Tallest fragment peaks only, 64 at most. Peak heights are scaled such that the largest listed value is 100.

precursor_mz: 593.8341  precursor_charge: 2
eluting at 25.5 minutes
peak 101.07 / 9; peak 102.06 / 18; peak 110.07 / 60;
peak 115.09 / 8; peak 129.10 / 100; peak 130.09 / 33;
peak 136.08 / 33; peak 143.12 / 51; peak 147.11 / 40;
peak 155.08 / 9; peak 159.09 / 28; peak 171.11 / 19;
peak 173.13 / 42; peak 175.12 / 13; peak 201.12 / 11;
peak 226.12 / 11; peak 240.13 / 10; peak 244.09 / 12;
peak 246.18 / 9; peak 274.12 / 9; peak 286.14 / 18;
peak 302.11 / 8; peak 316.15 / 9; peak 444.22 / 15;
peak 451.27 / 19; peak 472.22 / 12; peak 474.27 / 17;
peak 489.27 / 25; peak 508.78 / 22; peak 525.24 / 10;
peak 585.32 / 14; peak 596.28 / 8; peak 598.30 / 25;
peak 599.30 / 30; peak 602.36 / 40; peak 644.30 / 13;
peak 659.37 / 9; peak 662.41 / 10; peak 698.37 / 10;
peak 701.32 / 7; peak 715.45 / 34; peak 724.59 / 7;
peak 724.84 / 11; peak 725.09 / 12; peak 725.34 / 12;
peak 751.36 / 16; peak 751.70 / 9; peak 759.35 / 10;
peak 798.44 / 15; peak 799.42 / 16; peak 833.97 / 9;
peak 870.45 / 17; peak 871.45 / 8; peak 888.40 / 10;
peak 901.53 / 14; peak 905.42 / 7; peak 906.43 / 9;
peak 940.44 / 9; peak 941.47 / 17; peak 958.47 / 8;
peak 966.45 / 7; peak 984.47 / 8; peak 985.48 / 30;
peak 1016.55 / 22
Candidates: {"GLDWIKNNVK": 0.99}
Theoretical neutral mass: 1185.6506 Da | Error: +2.6 ppm | Cleavages seen: 7 of 9 | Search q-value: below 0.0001 | Organism: Akkermansia muciniphila | Measured neutral mass: 1185.654 Da
Annotation:
129.10  y1-H2O
130.09  y1-NH3
143.12  a2
147.11  y1
159.09  Imm-W
171.11  b2
246.18  y2
286.14  b3
444.22  a4
451.27  y7++
472.22  b4
474.27  y4
508.78  y8++
585.32  parent-NH3++
602.36  y5
715.45  y6
901.53  y7
1016.55  y8

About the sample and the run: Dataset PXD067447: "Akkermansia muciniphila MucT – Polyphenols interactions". The specimen is from Akkermansia muciniphila ATCC BAA-835. Experimental condition: strain: MucT (ATCC BAA-835); material: cells; medium: basal medium; treatment: vehicle control; time: 21 h. The protease here was trypsin. These are HCD spectra acquired on Orbitrap Exploris 480.